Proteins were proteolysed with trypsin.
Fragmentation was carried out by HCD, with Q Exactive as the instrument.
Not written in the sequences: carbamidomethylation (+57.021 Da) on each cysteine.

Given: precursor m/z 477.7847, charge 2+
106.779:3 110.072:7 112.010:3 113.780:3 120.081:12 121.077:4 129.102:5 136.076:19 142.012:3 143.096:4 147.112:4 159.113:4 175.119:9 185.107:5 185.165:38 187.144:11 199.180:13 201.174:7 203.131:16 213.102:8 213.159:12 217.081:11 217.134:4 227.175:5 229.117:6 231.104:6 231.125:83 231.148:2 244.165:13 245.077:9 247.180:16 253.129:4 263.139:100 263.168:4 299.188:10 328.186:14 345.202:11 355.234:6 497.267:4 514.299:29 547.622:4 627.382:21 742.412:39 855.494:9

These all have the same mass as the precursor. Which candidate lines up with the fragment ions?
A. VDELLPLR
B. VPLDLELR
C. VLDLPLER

VLDLPLER, labeled C. Matches among the b and y ions: 2 for A, 2 for B and 7 for C.

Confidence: 99%
Interpreted peaks: y1 at 175.12; y4 at 514.30; y5 at 627.38; y6 at 742.41; y7 at 855.49; b2 at 213.16; b3 at 328.19; y4-NH3 at 497.27; a2 at 185.17